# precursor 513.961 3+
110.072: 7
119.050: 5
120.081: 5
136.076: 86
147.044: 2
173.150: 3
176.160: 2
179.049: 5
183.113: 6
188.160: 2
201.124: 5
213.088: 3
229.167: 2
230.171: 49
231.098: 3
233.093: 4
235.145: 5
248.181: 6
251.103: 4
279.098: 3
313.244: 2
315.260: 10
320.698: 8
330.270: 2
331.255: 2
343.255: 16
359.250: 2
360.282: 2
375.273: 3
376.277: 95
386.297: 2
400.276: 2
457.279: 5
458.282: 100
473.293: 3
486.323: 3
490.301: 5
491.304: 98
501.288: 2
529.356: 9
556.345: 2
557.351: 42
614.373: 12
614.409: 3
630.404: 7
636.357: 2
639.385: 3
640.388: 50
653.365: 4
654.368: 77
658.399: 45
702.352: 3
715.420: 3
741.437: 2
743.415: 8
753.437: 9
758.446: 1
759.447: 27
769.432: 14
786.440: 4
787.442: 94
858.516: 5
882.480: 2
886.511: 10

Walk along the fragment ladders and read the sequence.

The precursor appears at m/z 513.961 with charge 3+; its neutral mass is 1538.861 Da.

y ladder (C-terminus first), start = water + proton (19.018):
y1 376.277: +357.259 = K(+229.16)
y2 491.304: +115.027 = D
y3 654.368: +163.064 = Y
y4 753.437: +99.069 = V
y5 882.480: +129.043 = E
Last y ion to whole peptide (MH+): 657.39 = an open gap

b ladder as read from the N-terminus, with a proton (1.007) as the base:
b1 343.255: +342.248 = L/I with the terminal +229.16
b2 458.282: +115.027 = tentatively D
b3 557.351: +99.069 = V
b4 658.399: +101.048 = T
b5 787.442: +129.043 = E
b6 886.511: +99.069 = V
Gap from the last b ion to MH+ - H2O: 635.35 = an open gap

These singly charged ions give only part of the sequence: (tmt)-L[gap 115.027]VTEVYDK(tmt). Each L may be isoleucine.

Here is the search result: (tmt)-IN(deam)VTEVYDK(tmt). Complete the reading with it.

The gap of 115.027 is N(deam), calculated 115.027.
The peptide's calculated mass is 1538.860 Da.

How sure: 99%
Peaks accounted for: {"376.277": "y1", "491.304": "y2", "654.368": "y3", "753.437": "y4", "882.480": "y5", "343.255": "b1", "458.282": "b2", "557.351": "b3", "658.399": "b4", "787.442": "b5", "886.511": "b6", "359.250": "y1-17", "473.293": "y2-18", "636.357": "y3-18", "640.388": "b4-18", "769.432": "b5-18", "315.260": "a1", "529.356": "a3", "630.404": "a4", "759.447": "a5", "858.516": "a6", "183.113": "internal VT-18", "201.124": "internal VT", "213.088": "internal TE-18", "231.098": "internal TE", "251.103": "internal YD-28", "279.098": "internal YD", "136.076": "immonium Y", "230.171": "intact tag"}